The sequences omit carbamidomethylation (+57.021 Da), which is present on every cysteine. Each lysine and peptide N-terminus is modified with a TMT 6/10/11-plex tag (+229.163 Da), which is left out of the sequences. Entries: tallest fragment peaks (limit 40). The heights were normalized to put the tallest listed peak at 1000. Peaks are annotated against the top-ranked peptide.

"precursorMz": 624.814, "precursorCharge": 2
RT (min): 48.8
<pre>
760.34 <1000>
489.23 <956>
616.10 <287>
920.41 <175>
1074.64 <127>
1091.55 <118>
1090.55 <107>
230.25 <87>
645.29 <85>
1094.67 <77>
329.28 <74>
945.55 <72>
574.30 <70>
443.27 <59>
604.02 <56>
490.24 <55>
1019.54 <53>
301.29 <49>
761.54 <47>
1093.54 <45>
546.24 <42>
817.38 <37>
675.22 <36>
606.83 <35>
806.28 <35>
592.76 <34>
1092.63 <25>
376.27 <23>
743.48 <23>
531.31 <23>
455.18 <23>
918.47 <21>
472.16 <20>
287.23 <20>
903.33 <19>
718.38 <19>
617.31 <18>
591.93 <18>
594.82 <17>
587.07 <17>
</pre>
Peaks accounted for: {"489.23": "y4", "675.22": "y6 +AD", "806.28": "y7 +M", "920.41": "y8 +N", "329.28": "b1 +V", "443.27": "b2 +N", "574.30": "b3 +M", "645.29": "b4 +A", "760.34": "b5 +D", "817.38": "b6 +G", "945.55": "b7 +Q", "1074.64": "b8 +E", "472.16": "y4-NH3", "903.33": "y8-NH3", "743.48": "b5-NH3", "301.29": "a1", "546.24": "a3", "616.10": "p-H2O^2+", "490.24": "y4 iso1", "761.54": "b5 iso1"}
What it could be: {"VNMADGQER": 0.99}
Mods: only the fixed ones | Chemical formula: C47[13C]4H86N15[15N]O18S | Calculated mass: 1247.6131 Da | Backbone bonds with an ion: 8 of 8 | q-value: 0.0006 | Taxon: Paratrimastix pyriformis | Measured neutral mass: 1247.613 Da | Order not shown by the fragments: none

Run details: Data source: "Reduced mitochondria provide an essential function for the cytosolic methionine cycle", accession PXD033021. Species: Paratrimastix pyriformis. Experimental condition: material: cells; tmt channels: differential centrifugation subcellular fractions (LOPIT). Protein digestion was performed with trypsin. Mass spectrometer Orbitrap Fusion, fragmentation CID. Fragment masses are of low resolution, good to about 0.5 m/z.